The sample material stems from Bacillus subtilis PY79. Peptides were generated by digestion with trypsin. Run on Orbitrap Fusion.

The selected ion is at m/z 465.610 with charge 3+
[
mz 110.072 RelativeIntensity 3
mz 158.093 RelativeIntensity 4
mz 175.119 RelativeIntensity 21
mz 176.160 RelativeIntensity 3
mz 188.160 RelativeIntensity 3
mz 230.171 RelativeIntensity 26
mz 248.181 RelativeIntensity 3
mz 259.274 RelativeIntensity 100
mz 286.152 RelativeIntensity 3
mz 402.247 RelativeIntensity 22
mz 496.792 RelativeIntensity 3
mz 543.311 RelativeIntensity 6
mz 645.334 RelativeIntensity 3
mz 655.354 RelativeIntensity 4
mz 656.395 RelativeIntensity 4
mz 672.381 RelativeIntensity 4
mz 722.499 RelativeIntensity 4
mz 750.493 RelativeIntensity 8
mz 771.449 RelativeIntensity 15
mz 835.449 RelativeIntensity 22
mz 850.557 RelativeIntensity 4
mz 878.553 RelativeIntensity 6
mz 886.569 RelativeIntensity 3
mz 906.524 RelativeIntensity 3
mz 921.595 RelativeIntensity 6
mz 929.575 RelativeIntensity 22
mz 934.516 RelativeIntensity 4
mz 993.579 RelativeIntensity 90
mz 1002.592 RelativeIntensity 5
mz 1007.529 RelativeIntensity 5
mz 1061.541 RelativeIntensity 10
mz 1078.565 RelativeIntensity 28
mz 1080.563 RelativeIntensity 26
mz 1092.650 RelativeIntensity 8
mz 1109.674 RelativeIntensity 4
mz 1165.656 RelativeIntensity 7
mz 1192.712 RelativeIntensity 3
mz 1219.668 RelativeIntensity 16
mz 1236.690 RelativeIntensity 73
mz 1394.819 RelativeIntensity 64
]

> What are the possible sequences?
{"(+229.16)-YK(+229.16)QDVQR": "99%"}

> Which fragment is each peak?
b4 at 993.579 | prec at 1394.819 | whole tag at 230.171 | y3 at 402.247 | y1 at 175.119 | b5 at 1092.650 | b2 at 750.493 | b3 at 878.553 | y6 at 1002.592 | a2 at 722.499 | a3 at 850.557 | y1-NH3 at 158.093 | y5 at 645.334 | y2-NH3 at 286.152

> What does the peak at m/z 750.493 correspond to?
The identity of the m/z 750.493 peak is b2: the first 2 residues (YK), charge 1+.